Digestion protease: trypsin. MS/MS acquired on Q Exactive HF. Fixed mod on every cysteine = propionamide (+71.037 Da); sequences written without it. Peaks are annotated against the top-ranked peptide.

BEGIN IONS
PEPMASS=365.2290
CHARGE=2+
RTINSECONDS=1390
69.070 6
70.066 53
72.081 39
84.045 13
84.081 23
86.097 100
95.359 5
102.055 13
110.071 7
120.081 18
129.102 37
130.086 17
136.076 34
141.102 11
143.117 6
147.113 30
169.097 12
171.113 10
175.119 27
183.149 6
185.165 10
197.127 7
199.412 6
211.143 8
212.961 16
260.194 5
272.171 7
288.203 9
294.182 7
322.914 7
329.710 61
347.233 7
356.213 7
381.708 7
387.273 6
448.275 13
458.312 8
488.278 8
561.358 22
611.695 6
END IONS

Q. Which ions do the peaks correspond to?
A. 86.097 -> immonium L/I, 329.710 -> y6²⁺, 70.066 -> immonium P, 129.102 -> y1-H2O, 147.113 -> y1, 84.081 -> immonium K-NH3, 561.358 -> y5, 130.086 -> y1-NH3, 448.275 -> y4, 169.097 -> b2, 141.102 -> a2, 211.143 -> int PL, 183.149 -> int PL-CO, 260.194 -> y2

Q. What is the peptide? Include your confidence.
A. APLTSLK - 99%